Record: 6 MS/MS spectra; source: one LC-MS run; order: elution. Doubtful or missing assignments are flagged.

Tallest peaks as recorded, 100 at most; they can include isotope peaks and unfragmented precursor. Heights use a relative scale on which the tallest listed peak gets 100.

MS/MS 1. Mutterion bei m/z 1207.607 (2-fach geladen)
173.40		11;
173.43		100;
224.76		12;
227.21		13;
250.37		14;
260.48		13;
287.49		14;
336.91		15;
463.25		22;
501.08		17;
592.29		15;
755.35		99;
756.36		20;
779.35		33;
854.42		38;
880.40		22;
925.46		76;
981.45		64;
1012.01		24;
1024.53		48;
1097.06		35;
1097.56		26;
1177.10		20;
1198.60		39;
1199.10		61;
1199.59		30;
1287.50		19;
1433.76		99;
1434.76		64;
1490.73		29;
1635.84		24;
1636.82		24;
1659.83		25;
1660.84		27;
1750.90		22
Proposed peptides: no reliable match
Observed mass: 2413.199 Da

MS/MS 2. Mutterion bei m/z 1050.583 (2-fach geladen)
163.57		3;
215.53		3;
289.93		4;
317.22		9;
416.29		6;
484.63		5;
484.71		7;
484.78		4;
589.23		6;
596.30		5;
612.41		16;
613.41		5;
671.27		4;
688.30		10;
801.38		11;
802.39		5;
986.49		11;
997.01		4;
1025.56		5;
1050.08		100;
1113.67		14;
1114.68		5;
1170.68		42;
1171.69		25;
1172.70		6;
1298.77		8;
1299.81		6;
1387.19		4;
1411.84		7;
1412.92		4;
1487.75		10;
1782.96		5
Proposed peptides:
#1 GLQEC[+58.0055]VLKGPLAGYPVVGLK isolated at M+1 (probable)
Taxon: Enterocloster hominis
Observed mass: 2099.151 Da (M+1 peak)
Ions assigned: [(317.22, "y3"), (416.29, "y4"), (589.23, "b5"), (612.41, "y6"), (613.41, "y6 isotope"), (671.27, "b6-NH3"), (688.30, "b6"), (801.38, "b7"), (802.39, "b7 isotope"), (986.49, "b9"), (1050.08, "parent^2+"), (1113.67, "y11"), (1114.68, "y11 isotope"), (1170.68, "y12"), (1171.69, "y12 isotope"), (1172.70, "y12 2nd isotope"), (1298.77, "y13"), (1487.75, "b14"), (1782.96, "b17")]

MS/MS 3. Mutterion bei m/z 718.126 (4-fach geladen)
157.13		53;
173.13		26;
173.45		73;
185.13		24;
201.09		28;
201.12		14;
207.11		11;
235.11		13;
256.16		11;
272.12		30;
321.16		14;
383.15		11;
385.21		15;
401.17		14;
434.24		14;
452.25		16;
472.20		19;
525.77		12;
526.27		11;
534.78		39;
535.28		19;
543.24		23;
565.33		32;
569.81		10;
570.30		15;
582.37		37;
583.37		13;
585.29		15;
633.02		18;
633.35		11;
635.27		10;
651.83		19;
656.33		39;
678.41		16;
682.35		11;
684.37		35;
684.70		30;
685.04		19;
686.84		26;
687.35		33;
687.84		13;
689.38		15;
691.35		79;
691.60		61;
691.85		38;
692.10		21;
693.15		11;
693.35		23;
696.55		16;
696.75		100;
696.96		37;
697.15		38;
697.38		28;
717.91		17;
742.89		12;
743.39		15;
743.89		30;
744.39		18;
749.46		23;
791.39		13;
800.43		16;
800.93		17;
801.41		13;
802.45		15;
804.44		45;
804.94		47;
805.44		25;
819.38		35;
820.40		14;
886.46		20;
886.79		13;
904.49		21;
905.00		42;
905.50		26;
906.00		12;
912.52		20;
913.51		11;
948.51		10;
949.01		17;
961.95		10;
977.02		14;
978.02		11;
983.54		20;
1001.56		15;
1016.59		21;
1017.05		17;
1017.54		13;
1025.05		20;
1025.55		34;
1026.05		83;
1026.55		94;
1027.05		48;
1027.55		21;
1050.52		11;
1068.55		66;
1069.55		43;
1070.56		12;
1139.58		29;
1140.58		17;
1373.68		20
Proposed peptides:
#1 AIAEAEAYPGPSLIIAYAPC[+58.0055]IN[+0.9840]HGIKK (probable)
Observed mass: 2868.475 Da
Ions assigned: [(157.13, "a2"), (185.13, "b2"), (256.16, "b3"), (272.12, "internal-AEA"), (385.21, "b4"), (401.17, "internal-AEAE"), (452.25, "internal-PGPSL"), (534.78, "y9^2+"), (535.28, "y9^2+ isotope"), (565.33, "internal-PGPSLI"), (570.30, "y10^2+"), (582.37, "y5"), (583.37, "y5 isotope"), (585.29, "b6"), (633.02, "y17^3+"), (633.35, "y17^3+ isotope"), (651.83, "y11^2+"), (656.33, "b7"), (684.37, "y19^3+"), (684.70, "y19^3+ isotope"), (685.04, "y19^3+ 2nd isotope"), (687.35, "y12^2+"), (687.84, "y12^2+ isotope"), (743.89, "y13^2+"), (744.39, "y13^2+ isotope"), (791.39, "a8"), (800.43, "y14^2+"), (800.93, "y14^2+ isotope"), (819.38, "b8"), (949.01, "y17^2+"), (1017.05, "y19-H2O^2+"), (1017.54, "y19-NH3^2+"), (1026.05, "y19^2+"), (1026.55, "y19^2+ isotope"), (1027.05, "y19^2+ 2nd isotope"), (1027.55, "y19^2+ 3rd isotope"), (1068.55, "y9"), (1069.55, "y9 isotope"), (1070.56, "y9 2nd isotope"), (1139.58, "y10"), (1140.58, "y10 isotope"), (1373.68, "y12")]

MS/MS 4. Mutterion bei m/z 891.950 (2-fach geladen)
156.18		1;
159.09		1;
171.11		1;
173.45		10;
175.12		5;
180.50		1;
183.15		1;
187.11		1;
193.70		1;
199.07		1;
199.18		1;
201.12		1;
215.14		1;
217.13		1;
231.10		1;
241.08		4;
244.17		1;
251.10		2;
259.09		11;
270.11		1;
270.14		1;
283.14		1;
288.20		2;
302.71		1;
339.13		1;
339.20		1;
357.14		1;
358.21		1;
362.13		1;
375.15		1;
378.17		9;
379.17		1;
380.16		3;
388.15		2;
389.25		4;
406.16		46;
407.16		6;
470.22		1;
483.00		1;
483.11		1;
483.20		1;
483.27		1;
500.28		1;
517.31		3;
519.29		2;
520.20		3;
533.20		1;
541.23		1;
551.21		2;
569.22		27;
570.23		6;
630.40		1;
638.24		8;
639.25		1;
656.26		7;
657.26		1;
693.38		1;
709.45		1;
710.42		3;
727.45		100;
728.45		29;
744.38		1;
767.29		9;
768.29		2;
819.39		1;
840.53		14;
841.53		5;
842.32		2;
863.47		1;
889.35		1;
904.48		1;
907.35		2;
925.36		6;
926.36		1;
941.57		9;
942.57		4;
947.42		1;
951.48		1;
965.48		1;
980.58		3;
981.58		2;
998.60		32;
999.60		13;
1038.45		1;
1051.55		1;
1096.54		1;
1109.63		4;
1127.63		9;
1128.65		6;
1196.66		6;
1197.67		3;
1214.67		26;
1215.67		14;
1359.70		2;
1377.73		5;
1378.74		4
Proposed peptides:
#1 [Formyl]-TEFYSEGTIPLQTLR (probable)
Observed mass: 1781.885 Da
Ions assigned: [(175.12, "y1"), (215.14, "internal-TI"), (231.10, "a2"), (241.08, "b2-H2O"), (251.10, "internal-YS"), (259.09, "b2"), (288.20, "y2"), (339.20, "internal-PLQ"), (375.15, "internal-SEGT"), (378.17, "a3"), (379.17, "a3 isotope"), (388.15, "b3-H2O"), (389.25, "y3"), (406.16, "b3"), (407.16, "b3 isotope"), (500.28, "y4-NH3"), (517.31, "y4"), (541.23, "a4"), (551.21, "b4-H2O"), (569.22, "b4"), (570.23, "b4 isotope"), (638.24, "b5-H2O"), (639.25, "b5-H2O isotope"), (656.26, "b5"), (657.26, "b5 isotope"), (710.42, "y6-NH3"), (727.45, "y6"), (728.45, "y6 isotope"), (767.29, "b6-H2O"), (768.29, "b6-H2O isotope"), (840.53, "y7"), (841.53, "y7 isotope"), (842.32, "b7"), (925.36, "b8-H2O"), (926.36, "b8-H2O isotope"), (941.57, "y8"), (942.57, "y8 isotope"), (980.58, "y9-H2O"), (981.58, "y9-H2O isotope"), (998.60, "y9"), (999.60, "y9 isotope"), (1038.45, "b9-H2O"), (1109.63, "y10-H2O"), (1127.63, "y10"), (1128.65, "y10 isotope"), (1196.66, "y11-H2O"), (1197.67, "y11-H2O isotope"), (1214.67, "y11"), (1215.67, "y11 isotope"), (1377.73, "y12"), (1378.74, "y12 isotope")]

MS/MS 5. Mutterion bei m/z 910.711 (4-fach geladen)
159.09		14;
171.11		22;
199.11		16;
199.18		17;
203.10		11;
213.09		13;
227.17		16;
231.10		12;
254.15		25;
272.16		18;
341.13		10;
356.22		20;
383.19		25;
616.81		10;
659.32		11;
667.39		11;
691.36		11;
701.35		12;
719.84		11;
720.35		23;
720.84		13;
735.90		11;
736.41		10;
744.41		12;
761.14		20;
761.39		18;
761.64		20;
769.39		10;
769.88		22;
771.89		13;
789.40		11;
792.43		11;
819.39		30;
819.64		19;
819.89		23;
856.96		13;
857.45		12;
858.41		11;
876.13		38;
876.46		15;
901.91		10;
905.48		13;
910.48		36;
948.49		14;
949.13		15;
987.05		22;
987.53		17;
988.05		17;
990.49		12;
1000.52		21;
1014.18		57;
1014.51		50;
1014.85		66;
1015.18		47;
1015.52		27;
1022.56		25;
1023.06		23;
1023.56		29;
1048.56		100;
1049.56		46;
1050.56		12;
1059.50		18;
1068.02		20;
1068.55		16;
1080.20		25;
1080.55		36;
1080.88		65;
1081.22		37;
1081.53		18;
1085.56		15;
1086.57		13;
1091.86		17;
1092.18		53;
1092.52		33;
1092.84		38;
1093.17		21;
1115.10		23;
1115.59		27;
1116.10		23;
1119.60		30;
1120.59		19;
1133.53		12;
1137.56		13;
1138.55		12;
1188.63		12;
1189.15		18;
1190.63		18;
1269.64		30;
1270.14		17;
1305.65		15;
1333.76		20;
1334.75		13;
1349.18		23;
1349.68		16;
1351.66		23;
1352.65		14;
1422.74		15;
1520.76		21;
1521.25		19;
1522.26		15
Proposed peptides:
#1 GITEPTPTFSAC[+58.0055]FGQAFLELHPTKYAEELVKR isolated at M+1 (probable)
Observed mass: 3638.815 Da (M+1 peak)
Ions assigned: [(171.11, "b2"), (254.15, "b3-H2O"), (272.16, "b3"), (356.22, "internal-LEL"), (383.19, "b4-H2O"), (667.39, "y11^2+"), (735.90, "y12^2+"), (792.43, "y13^2+"), (856.96, "y14^2+"), (987.05, "y16^2+"), (1014.18, "y26^3+"), (1014.51, "y26^3+ isotope"), (1014.85, "y26^3+ 2nd isotope"), (1015.18, "y26^3+ 3rd isotope"), (1022.56, "y17^2+"), (1023.06, "y17^2+ isotope"), (1023.56, "y17^2+ 2nd isotope"), (1080.20, "y28^3+"), (1080.55, "y28^3+ isotope"), (1080.88, "y28^3+ 2nd isotope"), (1081.22, "y28^3+ 3rd isotope"), (1115.10, "y19^2+"), (1115.59, "y19^2+ isotope"), (1188.63, "y20^2+"), (1333.76, "y11"), (1520.76, "y26^2+"), (1521.25, "y26^2+ isotope")]

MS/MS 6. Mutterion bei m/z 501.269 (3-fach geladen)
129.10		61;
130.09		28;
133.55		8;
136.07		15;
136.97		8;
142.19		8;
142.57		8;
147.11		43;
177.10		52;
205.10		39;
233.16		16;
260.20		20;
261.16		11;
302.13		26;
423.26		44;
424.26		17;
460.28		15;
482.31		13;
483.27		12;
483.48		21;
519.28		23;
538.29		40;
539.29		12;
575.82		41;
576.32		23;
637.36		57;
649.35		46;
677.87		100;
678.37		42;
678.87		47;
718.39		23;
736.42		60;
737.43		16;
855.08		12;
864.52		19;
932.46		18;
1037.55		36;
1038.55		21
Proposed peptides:
#1 FGFLDK[Carboxymethyl]VVDYLK (favoured)
Observed mass: 1500.785 Da
Ions assigned: [(129.10, "y1-H2O"), (130.09, "y1-NH3"), (136.07, "Y immonium"), (147.11, "y1"), (177.10, "a2"), (205.10, "b2"), (233.16, "internal-FL-CO"), (260.20, "y2"), (261.16, "internal-FL"), (302.13, "internal-DK[Carboxymethyl]"), (423.26, "y3"), (424.26, "y3 isotope"), (519.28, "y8^2+"), (538.29, "y4"), (539.29, "y4 isotope"), (575.82, "y9^2+"), (576.32, "y9^2+ isotope"), (637.36, "y5"), (649.35, "y10^2+"), (677.87, "y11^2+"), (678.37, "y11^2+ isotope"), (678.87, "y11^2+ 2nd isotope"), (736.42, "y6"), (737.43, "y6 isotope"), (1037.55, "y8"), (1038.55, "y8 isotope")]

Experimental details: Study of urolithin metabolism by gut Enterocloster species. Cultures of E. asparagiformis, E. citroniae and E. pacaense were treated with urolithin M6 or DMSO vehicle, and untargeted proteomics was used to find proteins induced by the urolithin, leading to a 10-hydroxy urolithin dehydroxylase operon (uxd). Sample details: material: cell lysate; treatment: vehicle (DMSO); time: 4 h. Enzymatic digestion was performed using trypsin. Recorded on Orbitrap Fusion.